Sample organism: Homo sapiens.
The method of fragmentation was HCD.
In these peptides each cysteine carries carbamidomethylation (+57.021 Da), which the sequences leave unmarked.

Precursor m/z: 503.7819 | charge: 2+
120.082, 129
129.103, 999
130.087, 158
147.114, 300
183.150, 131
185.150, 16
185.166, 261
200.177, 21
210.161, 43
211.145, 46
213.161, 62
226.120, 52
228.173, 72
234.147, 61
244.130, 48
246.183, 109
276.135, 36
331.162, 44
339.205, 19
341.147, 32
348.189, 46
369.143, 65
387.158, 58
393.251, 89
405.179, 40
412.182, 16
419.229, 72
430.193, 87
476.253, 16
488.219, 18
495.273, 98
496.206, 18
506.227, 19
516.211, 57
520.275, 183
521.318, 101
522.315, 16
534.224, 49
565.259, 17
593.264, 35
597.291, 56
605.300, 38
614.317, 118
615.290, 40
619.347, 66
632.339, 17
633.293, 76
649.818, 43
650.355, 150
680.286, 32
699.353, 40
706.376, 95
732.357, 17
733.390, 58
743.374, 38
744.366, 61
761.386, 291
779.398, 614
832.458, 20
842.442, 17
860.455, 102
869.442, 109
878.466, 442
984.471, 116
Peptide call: KVEEGAFVK
Estimated probability: 99%
PTMs: none; Chemical formula: C46H75N11O14; Calculated monoisotopic mass: 1005.5495 Da; Matched intensity: 65%; Bond coverage: 6 of 8; Protein match: Differentially expressed in FDCP 6 homolog (DEF6, Q9H4E7); Precursor neutral mass: 1005.549 Da
Matched peaks:
120.082, 129 "imm F"
129.103, 999 "y1-H2O"
130.087, 158 "y1-NH3"
147.114, 300 "y1"
183.150, 131 "n/a"
185.150, 16 "n/a"
185.166, 261 "n/a"
200.177, 21 "a2"
210.161, 43 "b2-H2O"
211.145, 46 "b2-NH3"
213.161, 62 "n/a"
226.120, 52 "n/a"
228.173, 72 "b2"
234.147, 61 "n/a"
244.130, 48 "n/a"
246.183, 109 "y2"
276.135, 36 "int. GAF"
331.162, 44 "n/a"
339.205, 19 "b3-H2O"
341.147, 32 "n/a"
348.189, 46 "n/a"
369.143, 65 "n/a"
387.158, 58 "n/a"
393.251, 89 "y3"
405.179, 40 "int. EGAF"
412.182, 16 "n/a"
419.229, 72 "n/a"
430.193, 87 "n/a"
476.253, 16 "n/a"
488.219, 18 "n/a"
495.273, 98 "precursor-NH3²⁺"
496.206, 18 "n/a"
506.227, 19 "n/a"
516.211, 57 "n/a"
520.275, 183 "n/a"
521.318, 101 "n/a"
522.315, 16 "n/a"
534.224, 49 "n/a"
565.259, 17 "n/a"
593.264, 35 "n/a"
597.291, 56 "b6-NH3"
605.300, 38 "n/a"
614.317, 118 "b6"
615.290, 40 "n/a"
619.347, 66 "n/a"
632.339, 17 "y6-H2O"
633.293, 76 "n/a"
649.818, 43 "n/a"
650.355, 150 "y6"
680.286, 32 "n/a"
699.353, 40 "n/a"
706.376, 95 "n/a"
732.357, 17 "n/a"
733.390, 58 "a7"
743.374, 38 "b7-H2O"
744.366, 61 "b7-NH3"
761.386, 291 "b7"
779.398, 614 "y7"
832.458, 20 "a8"
842.442, 17 "b8-H2O"
860.455, 102 "b8"
869.442, 109 "n/a"
878.466, 442 "y8"
984.471, 116 "n/a"